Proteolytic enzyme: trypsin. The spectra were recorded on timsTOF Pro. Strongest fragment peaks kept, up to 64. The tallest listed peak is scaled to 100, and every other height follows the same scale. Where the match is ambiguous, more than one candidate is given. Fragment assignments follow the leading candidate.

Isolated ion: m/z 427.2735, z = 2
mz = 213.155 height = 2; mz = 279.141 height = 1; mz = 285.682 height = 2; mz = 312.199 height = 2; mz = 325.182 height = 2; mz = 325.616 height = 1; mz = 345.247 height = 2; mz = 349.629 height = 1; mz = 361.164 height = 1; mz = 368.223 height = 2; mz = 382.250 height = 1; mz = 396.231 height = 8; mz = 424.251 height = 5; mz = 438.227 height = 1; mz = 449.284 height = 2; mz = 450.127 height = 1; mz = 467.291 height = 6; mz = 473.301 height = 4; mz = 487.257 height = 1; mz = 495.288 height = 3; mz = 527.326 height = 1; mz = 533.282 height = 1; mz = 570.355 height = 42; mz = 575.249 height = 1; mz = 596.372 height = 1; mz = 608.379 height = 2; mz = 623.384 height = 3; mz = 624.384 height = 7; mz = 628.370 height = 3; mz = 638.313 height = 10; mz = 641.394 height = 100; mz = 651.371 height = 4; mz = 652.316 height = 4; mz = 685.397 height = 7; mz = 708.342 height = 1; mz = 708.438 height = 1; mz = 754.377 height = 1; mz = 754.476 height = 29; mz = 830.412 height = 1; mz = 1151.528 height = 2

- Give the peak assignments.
  345.25 [y3] | 473.30 [y4] | 570.36 [y5] | 285.68 [y5^2] | 641.39 [y6] | 754.48 [y7] | 213.16 [b2] | 325.18 [int PQV] | 424.25 [int PQVV]

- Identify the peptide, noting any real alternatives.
  VIAPQVVK
Confidence in the match: 0.99

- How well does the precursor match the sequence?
  From the calculated m/z, 427.2789, an error of -12.7 ppm follows.

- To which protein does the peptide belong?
  Thioredoxin domain-containing protein (PDIGIT_LOCUS15277, A0A9W4UV69), residues 102 to 109.

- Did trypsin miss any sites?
  Zero missed sites.